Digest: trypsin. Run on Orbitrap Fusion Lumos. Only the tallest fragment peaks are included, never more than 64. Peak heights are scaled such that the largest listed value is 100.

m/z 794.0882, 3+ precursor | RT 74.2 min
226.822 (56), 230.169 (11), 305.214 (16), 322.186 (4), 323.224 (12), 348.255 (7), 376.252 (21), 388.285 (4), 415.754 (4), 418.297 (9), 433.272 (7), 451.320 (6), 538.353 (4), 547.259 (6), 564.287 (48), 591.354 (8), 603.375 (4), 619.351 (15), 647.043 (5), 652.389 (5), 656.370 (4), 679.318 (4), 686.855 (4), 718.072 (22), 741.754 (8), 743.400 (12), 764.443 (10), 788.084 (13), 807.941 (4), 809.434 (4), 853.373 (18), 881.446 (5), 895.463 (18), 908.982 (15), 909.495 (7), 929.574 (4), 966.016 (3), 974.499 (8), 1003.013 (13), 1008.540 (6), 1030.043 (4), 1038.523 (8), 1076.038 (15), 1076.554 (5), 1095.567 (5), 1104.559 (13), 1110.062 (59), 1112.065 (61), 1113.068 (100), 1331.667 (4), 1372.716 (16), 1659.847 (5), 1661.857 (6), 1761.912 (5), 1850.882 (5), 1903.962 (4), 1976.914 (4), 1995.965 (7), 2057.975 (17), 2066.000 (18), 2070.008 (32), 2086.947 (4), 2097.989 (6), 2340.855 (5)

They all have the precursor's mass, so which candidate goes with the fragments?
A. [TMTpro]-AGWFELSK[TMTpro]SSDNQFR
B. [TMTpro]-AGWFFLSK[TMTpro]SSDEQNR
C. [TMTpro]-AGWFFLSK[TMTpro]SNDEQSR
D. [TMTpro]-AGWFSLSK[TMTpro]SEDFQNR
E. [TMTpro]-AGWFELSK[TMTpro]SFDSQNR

Choice A ([TMTpro]-AGWFELSK[TMTpro]SSDNQFR). Matched b and y ions: 21 for A, 7 for B, 7 for C, 10 for D and 15 for E.

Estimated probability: 99%
Annotation: 305.21 = cleaved tag, 322.19 = y2+, 348.26 = a1+, 376.25 = b1+, 433.27 = b2+, 547.26 = y4-NH3+, 564.29 = y4+, 591.35 = a3+, 619.35 = b3+, 679.32 = y5+, 686.86 = y9++, 743.40 = y10++, 764.44 = b8++, 788.08 = prec-H2O+++, 853.37 = y7+, 881.45 = y12++, 895.46 = b5+, 908.98 = b11++, 966.02 = b12++, 974.50 = y13++, 1003.01 = y14++, 1008.54 = b6+, 1030.04 = b13++, 1095.57 = b7+, 1372.72 = y9+, 1761.91 = y12+